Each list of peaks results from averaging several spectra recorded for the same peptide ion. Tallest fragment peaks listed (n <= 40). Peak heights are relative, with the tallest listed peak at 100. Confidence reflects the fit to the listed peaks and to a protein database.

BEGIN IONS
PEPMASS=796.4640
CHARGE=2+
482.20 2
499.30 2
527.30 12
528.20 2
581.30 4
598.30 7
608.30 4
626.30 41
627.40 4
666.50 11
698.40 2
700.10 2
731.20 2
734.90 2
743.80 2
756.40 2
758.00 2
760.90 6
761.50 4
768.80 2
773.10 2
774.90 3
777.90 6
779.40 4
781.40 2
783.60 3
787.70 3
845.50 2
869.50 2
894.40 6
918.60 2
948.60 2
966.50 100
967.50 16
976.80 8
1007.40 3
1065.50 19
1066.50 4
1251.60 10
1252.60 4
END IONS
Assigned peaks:
966.50	y10
1065.50	y11 +V
1251.60	y12 +W
527.30	b5
626.30	b6 +V
608.30	b6-H2O
499.30	a5
598.30	a6
528.20	b5 isotope
627.40	b6 isotope
967.50	y10 isotope
1066.50	y11 isotope
1252.60	y12 isotope
Ranked matches:
* VAGLWVPPADALALAK	fairly high
Bond coverage: 3 of 15
From protein: Bouquet formation protein 4 (bqt4, O60158)
Residues the ladder does not order: V1-L4, P7-K16

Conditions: Species of origin: Schizosaccharomyces pombe. These are CID spectra. Expect fragment mass errors of up to 0.5 m/z.